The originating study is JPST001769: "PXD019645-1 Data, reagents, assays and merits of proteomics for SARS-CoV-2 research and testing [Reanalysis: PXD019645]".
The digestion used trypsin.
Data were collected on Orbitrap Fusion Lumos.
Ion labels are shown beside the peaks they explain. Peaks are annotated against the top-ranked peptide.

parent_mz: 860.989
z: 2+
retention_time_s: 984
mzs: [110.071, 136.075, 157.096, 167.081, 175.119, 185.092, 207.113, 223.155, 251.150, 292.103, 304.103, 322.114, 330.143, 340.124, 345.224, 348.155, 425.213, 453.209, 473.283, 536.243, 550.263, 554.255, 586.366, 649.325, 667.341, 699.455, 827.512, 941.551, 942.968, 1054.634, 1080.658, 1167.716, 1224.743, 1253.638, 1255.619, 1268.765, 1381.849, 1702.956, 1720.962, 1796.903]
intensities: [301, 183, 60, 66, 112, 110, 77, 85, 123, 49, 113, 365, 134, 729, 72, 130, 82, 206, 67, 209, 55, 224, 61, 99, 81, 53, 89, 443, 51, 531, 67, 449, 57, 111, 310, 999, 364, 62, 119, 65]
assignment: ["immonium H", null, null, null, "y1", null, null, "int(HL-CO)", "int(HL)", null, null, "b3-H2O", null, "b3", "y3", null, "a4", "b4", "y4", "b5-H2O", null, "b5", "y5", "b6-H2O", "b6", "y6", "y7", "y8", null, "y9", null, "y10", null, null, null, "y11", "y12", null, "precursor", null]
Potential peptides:
  DSHLTLLNQLLQGLR 99%
PTMs: none
Formula: C75H129N23O23
Backbone bonds with an ion: 11 of 14
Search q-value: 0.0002